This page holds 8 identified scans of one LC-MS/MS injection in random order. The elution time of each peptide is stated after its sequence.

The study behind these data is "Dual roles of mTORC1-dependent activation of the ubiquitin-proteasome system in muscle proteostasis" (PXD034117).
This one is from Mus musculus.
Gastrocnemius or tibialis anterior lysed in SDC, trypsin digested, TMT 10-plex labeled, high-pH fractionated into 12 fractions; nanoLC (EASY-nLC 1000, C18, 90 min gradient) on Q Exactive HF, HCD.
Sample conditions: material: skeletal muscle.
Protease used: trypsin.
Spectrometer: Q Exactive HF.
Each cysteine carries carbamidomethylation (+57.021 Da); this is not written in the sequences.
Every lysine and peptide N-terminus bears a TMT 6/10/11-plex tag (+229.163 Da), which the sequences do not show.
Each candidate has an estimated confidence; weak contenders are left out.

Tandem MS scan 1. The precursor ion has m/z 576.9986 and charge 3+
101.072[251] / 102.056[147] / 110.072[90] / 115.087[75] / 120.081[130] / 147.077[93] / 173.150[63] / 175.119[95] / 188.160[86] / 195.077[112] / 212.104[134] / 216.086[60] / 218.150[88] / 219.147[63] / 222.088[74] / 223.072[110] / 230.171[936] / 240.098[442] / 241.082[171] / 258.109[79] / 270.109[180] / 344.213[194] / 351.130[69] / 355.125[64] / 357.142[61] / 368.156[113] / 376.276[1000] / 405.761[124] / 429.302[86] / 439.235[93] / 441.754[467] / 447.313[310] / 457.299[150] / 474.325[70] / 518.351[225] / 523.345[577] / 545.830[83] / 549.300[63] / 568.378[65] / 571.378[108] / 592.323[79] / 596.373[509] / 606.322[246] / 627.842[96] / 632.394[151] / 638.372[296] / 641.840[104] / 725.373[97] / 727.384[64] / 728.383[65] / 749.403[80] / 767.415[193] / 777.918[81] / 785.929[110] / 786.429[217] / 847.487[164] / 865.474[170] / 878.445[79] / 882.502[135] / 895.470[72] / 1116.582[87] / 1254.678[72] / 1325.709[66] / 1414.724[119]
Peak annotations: 101.072 -> imm Q, 230.171 -> whole tag, 270.109 -> int PGD, 344.213 -> b1+, 357.142 -> int PGDS, 376.276 -> y1+, 429.302 -> a2+, 441.754 -> b6++, 447.313 -> y2+, 457.299 -> b2+, 518.351 -> y3+, 549.300 -> b8++, 596.373 -> b3-NH3+, 606.322 -> b9++, 627.842 -> y10-H2O++, 632.394 -> y4+, 641.840 -> b10++, 847.487 -> y6+, 865.474 -> b6-NH3+, 882.502 -> b6+, 1116.582 -> y9+, 1254.678 -> y10-H2O+
Best hit: NLRPGDSQNAAK
Confidence: secure, 99%
RT: 22.7 min

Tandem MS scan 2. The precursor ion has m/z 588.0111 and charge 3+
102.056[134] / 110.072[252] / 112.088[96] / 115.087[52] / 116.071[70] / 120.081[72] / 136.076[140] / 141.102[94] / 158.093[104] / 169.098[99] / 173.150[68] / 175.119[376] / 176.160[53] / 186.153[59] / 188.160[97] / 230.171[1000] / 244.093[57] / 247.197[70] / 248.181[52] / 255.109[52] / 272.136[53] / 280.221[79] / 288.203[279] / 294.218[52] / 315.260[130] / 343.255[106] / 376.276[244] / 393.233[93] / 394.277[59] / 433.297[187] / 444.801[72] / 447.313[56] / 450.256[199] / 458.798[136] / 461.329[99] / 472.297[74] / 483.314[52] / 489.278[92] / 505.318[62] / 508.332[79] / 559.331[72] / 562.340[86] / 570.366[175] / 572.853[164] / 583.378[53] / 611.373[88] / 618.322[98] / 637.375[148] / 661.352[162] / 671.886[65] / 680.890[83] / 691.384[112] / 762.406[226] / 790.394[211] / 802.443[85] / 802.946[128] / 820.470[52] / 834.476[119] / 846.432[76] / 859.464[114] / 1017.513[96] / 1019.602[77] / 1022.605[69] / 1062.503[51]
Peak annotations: 102.056 -> imm E, 112.088 -> imm R-NH3, 158.093 -> y1-NH3+, 175.119 -> y1+, 230.171 -> whole tag, 272.136 -> y2-NH3+, 294.218 -> b1++, 394.277 -> b3++, 458.798 -> b4++, 489.278 -> y4+, 508.332 -> b5++, 572.853 -> b6++, 618.322 -> y5+, 637.375 -> b7++, 671.886 -> b8-H2O++, 680.890 -> b8++, 846.432 -> y7+, 1062.503 -> y9+
Best hit: KLSEVEESINR
Confidence: secure, 99%
Likely co-fragmented peptide: YGPNELPAEEGK [z=3] - 376.276 -> y1+, 433.297 -> y2+, 450.256 -> b2+, 562.340 -> y3+, 661.352 -> b4+, 691.384 -> y4+, 790.394 -> b5+
RT: 43.5 min

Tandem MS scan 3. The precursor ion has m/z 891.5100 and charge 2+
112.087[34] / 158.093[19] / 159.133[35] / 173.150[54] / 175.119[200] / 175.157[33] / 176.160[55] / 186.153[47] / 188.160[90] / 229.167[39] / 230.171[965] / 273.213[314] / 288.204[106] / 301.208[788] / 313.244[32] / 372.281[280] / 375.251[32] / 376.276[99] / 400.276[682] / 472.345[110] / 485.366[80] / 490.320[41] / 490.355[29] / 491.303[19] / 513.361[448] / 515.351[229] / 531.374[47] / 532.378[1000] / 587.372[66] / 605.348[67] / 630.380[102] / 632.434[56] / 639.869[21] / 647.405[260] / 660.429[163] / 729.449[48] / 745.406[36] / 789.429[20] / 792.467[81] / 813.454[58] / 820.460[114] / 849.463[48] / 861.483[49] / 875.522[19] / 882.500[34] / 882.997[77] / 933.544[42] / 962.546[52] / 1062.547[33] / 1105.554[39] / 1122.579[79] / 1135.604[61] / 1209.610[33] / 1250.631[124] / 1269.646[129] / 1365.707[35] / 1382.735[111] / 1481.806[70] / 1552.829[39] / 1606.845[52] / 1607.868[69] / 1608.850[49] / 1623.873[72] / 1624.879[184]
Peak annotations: 112.087 -> imm R-NH3, 158.093 -> y1-NH3+, 175.119 -> y1+, 230.171 -> whole tag, 273.213 -> a1+, 301.208 -> b1+, 372.281 -> a2+, 400.276 -> b2+, 485.366 -> a3+, 513.361 -> b3+, 515.351 -> y2-NH3+, 532.378 -> y2+, 630.380 -> y3-NH3+, 632.434 -> a4+, 647.405 -> y3+, 660.429 -> b4+, 745.406 -> y4-NH3+, 792.467 -> a5+, 820.460 -> b5+, 849.463 -> y5+, 882.500 -> prec-H2O++, 882.997 -> prec-NH3++, 933.544 -> b6+, 962.546 -> y6+, 1105.554 -> y7-NH3+, 1122.579 -> y7+, 1135.604 -> b8+, 1250.631 -> b9+, 1269.646 -> y8+, 1365.707 -> y9-NH3+, 1382.735 -> y9+, 1481.806 -> y10+
Best hit: AVLFCLSDDKR
Confidence: secure, 99%
RT: 55.6 min

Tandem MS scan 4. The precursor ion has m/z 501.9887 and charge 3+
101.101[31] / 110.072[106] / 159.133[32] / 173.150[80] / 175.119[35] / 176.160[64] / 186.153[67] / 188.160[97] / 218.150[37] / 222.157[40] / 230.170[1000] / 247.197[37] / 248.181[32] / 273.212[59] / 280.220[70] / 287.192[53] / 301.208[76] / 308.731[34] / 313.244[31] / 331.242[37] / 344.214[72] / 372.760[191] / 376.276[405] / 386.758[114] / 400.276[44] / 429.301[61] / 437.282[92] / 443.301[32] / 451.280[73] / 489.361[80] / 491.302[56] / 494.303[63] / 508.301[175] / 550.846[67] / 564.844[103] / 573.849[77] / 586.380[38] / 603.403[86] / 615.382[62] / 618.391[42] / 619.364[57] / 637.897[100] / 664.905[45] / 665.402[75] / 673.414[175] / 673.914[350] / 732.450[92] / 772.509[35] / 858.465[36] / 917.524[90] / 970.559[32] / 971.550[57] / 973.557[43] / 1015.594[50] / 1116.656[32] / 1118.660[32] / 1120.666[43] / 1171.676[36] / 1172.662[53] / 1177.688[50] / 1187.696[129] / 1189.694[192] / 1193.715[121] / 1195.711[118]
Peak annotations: 230.170 -> whole tag, 376.276 -> y1+, 386.758 -> b3++, 451.280 -> b4++, 489.361 -> y2+, 508.301 -> b5++, 564.844 -> b6++, 586.380 -> y3-NH3+, 603.403 -> y3+, 732.450 -> y4+, 772.509 -> b3+, 917.524 -> y6+, 1015.594 -> b5+
Best hit: KGQENLK
Confidence: secure, 99%
RT: 27.6 min

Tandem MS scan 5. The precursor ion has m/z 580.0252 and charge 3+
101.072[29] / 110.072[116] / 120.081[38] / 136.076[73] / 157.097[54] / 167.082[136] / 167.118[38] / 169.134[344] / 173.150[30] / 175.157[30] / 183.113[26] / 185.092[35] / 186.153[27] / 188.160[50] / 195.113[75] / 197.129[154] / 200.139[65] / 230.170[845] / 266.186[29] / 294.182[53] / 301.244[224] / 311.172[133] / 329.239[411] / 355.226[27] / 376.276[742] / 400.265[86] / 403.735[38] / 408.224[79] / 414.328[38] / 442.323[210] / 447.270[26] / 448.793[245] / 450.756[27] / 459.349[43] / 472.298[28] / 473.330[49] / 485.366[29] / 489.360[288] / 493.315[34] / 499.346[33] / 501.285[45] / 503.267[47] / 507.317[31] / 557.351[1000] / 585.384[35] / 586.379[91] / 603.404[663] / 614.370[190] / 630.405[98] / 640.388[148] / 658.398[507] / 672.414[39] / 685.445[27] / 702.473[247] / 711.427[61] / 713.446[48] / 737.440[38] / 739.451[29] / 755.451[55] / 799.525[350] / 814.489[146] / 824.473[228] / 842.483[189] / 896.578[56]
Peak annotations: 157.097 -> int PS-CO, 167.082 -> int PS-H2O, 167.118 -> int PP-CO, 169.134 -> int PV-CO, 185.092 -> int PS, 195.113 -> int PP, 197.129 -> int PV, 230.170 -> whole tag, 294.182 -> int PPV, 301.244 -> a1+, 311.172 -> int PVN, 329.239 -> b1+, 376.276 -> y1+, 400.265 -> y5++, 408.224 -> int PPVN, 414.328 -> a2+, 442.323 -> b2+, 448.793 -> y6++, 489.360 -> y2+, 557.351 -> b3+, 586.379 -> y3-NH3+, 603.404 -> y3+, 630.405 -> a4+, 640.388 -> b4-H2O+, 658.398 -> b4+, 685.445 -> y4-NH3+, 702.473 -> y4+, 737.440 -> b5-H2O+, 755.451 -> b5+, 799.525 -> y5+, 814.489 -> a6+, 824.473 -> b6-H2O+, 842.483 -> b6+, 896.578 -> y6+
Best hit: VLDTPSPPVNLK
Confidence: secure, 99%
RT: 61.4 min

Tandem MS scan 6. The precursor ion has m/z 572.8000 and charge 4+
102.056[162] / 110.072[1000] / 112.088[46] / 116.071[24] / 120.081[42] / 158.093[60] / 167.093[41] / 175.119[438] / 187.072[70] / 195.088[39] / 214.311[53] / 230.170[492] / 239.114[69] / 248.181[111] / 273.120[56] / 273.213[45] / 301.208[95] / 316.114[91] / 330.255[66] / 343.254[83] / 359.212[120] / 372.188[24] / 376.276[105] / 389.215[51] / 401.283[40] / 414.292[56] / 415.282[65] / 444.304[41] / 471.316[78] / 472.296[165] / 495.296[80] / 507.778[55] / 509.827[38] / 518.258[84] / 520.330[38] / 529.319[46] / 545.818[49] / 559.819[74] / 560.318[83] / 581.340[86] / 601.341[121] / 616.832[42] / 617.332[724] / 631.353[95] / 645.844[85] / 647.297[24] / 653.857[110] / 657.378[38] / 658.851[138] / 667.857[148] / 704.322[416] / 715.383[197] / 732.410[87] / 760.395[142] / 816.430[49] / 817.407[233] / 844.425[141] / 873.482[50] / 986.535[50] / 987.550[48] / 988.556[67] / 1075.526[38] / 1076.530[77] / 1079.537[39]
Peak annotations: 102.056 -> imm E, 110.072 -> imm H, 112.088 -> imm R-NH3, 158.093 -> y1-NH3+, 175.119 -> y1+, 187.072 -> int GE, 230.170 -> whole tag, 239.114 -> int TH, 273.120 -> y2-NH3+, 316.114 -> int GEE, 343.254 -> b1+, 372.188 -> y3-NH3+, 389.215 -> y3+, 415.282 -> b3++, 495.296 -> b4++, 518.258 -> y4+, 559.819 -> b5++, 560.318 -> b5++ 13C, 617.332 -> b6++, 647.297 -> y5+, 658.851 -> b7-H2O++, 667.857 -> b7++, 704.322 -> y6+, 817.407 -> y7+
Best hit: LKECEDTHLGEEVDR
Confidence: secure, 98%
RT: 32.6 min

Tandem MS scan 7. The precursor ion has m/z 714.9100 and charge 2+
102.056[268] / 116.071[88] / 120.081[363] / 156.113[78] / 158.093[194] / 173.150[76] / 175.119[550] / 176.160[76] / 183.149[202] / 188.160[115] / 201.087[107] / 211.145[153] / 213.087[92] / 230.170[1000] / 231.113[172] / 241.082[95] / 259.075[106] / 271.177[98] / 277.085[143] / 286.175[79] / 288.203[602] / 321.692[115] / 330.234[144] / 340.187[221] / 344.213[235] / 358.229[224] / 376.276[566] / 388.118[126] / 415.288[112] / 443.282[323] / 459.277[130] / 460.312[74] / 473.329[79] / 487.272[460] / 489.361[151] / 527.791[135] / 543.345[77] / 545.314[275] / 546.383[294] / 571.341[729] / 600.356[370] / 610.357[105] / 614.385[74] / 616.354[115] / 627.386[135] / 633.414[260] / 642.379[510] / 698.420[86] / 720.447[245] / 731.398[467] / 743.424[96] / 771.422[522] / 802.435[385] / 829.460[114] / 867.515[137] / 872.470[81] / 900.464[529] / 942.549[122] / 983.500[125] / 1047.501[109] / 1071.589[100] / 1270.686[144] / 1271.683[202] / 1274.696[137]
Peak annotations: 102.056 -> imm E, 158.093 -> y1-NH3+, 175.119 -> y1+, 230.170 -> whole tag, 271.177 -> y2-NH3+, 288.203 -> y2+, 330.234 -> a1+, 340.187 -> int PLE, 358.229 -> b1+, 459.277 -> a2+, 487.272 -> b2+, 600.356 -> b3+, 610.357 -> y5-NH3+, 627.386 -> y5+, 698.420 -> y6+, 731.398 -> b4+, 802.435 -> b5+, 829.460 -> y7+, 942.549 -> y8+, 1071.589 -> y9+
Best hit: QEIMAPLELR
Confidence: secure, 99%
Likely co-fragmented peptide: NVQAEEM[Oxidation]VEFSSGLK [z=3] - 376.276 -> y1+, 443.282 -> b2+, 489.361 -> y2+, 546.383 -> y3+, 571.341 -> b3+, 633.414 -> y4+, 642.379 -> b4+, 720.447 -> y5+, 771.422 -> b5+, 867.515 -> y6+, 900.464 -> b6+, 1047.501 -> b7+
RT: 63.9 min

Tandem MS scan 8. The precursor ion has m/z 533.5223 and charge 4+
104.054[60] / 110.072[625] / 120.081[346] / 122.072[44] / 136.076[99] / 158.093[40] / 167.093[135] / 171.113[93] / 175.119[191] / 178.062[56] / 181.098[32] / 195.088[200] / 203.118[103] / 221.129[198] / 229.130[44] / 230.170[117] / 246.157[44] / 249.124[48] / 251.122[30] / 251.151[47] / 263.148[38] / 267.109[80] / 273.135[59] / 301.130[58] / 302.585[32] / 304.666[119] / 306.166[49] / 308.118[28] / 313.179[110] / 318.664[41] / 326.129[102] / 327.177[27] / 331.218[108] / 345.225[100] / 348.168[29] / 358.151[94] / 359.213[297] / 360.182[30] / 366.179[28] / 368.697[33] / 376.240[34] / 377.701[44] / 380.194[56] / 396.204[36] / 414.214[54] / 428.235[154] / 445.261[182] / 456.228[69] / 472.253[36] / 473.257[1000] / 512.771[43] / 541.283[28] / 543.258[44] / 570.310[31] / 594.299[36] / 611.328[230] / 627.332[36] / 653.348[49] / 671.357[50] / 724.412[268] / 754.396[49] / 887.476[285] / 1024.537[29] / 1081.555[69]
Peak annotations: 104.054 -> imm M, 110.072 -> imm H, 120.081 -> imm F, 136.076 -> imm Y, 158.093 -> y1-NH3+, 167.093 -> int GH-CO, 171.113 -> int VA, 175.119 -> y1+, 195.088 -> int GH, 221.129 -> int TF-CO, 229.130 -> y2-NH3+, 230.170 -> whole tag, 246.157 -> y2+, 249.124 -> int TF, 251.151 -> int LH, 267.109 -> int HE, 273.135 -> int HY-CO, 301.130 -> int HY, 306.166 -> y5++, 326.129 -> int MGH, 331.218 -> a1+, 345.225 -> y3+, 348.168 -> int HEV-H2O, 358.151 -> int GHY, 359.213 -> b1+, 366.179 -> int HEV, 380.194 -> int LHE, 414.214 -> int HYL, 445.261 -> a2+, 456.228 -> b2-NH3+, 473.257 -> b2+, 512.771 -> y8++, 541.283 -> y9++, 543.258 -> int YLHE, 570.310 -> b3+, 594.299 -> y5-NH3+, 611.328 -> y5+, 653.348 -> b4-H2O+, 671.357 -> b4+, 724.412 -> y6+, 754.396 -> b5-H2O+, 887.476 -> y7+, 1024.537 -> y8+, 1081.555 -> y9+
Best hit: ENPTTFMGHYLHEVAR
Confidence: secure, 99%
RT: 59.3 min